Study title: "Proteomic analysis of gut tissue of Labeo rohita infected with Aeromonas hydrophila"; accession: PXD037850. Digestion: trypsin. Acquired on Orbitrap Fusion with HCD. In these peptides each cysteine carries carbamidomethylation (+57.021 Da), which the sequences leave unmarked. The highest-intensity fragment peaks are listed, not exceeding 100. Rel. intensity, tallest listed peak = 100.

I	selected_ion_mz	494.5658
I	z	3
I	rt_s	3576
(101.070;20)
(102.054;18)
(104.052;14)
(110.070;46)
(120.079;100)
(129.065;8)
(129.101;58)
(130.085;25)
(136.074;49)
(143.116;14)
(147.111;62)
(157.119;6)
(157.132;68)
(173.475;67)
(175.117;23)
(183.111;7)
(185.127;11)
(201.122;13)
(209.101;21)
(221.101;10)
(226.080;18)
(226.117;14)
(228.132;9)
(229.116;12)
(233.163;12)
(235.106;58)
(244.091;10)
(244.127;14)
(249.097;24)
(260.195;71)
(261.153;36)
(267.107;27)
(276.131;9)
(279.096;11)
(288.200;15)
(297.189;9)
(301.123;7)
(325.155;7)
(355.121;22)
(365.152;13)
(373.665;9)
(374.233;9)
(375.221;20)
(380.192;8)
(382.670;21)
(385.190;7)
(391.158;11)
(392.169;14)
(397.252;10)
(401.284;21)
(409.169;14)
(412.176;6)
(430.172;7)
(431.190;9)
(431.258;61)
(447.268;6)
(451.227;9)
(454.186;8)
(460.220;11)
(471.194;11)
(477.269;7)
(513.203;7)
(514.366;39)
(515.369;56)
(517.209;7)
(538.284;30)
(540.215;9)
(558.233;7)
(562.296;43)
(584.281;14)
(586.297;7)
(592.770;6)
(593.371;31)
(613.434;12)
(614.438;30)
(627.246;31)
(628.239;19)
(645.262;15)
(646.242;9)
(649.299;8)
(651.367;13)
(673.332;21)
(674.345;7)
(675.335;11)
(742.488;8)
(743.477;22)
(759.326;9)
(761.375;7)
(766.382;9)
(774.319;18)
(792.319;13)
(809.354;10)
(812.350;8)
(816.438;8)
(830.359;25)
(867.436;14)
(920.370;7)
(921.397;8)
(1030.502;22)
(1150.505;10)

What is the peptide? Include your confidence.
DFAHSSFQMGLNK (0.99)

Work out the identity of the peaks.
Q immonium	101.070
M immonium	104.052
H immonium	110.070
F immonium	120.079
y1-H2O	129.101
y1-NH3	130.085
y1	147.111
a2	235.106
y2-NH3	244.127
y2	261.153
y3	374.233
y4	431.258
b4	471.194
b9-H2O++	517.209
b5-H2O	540.215
y5	562.296
b6-H2O	627.246
b6	645.262
y6-NH3	673.332
b7-H2O	774.319
b7	792.319
b8	920.370
Probable second peptide in the scan: ALEHYTDLYDIK, charge 3, m/z 494.25; its peaks: b2 185.127, y2 260.195, y3 375.221, b4 451.227, y4 538.284, y5 651.367, b7 830.359, y7 867.436, y8 1030.502